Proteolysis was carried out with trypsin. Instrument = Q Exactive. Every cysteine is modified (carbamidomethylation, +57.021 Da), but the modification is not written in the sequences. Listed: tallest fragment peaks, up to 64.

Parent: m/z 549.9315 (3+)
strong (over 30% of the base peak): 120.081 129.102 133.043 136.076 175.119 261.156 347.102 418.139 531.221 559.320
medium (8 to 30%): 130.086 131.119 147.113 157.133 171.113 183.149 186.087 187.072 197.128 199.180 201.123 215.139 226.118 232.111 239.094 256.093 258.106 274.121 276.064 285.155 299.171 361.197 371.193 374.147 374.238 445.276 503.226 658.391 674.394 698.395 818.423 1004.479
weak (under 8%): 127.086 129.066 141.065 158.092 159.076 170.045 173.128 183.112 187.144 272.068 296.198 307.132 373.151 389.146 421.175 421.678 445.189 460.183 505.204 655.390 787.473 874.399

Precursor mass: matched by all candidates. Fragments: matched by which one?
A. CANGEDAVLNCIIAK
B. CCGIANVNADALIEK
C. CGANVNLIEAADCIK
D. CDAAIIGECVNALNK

Final answer: D, CDAAIIGECVNALNK. Per candidate, the matched b and y ions number 1 for A, 1 for B, 1 for C and 12 for D.

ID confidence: 99%
Ions assigned: 129.102 y1-H2O | 130.086 y1-NH3 | 133.043 a1 | 147.113 y1 | 158.092 int. NA-CO | 159.076 int. DA-CO | 171.113 int. IG | 186.087 int. NA | 187.072 int. DA | 258.106 int. DAA | 261.156 y2 | 276.064 b2 | 285.155 int. VNA | 299.171 int. NAL | 347.102 b3 | 371.193 int. DAAI | 374.147 int. CVN | 374.238 y3 | 389.146 int. ECV | 418.139 b4 | 445.189 int. CVNA | 445.276 y4 | 460.183 int. IGEC | 503.226 a5 | 531.221 b5 | 559.320 y5 | 658.391 y6 | 818.423 y7 | 1004.479 y9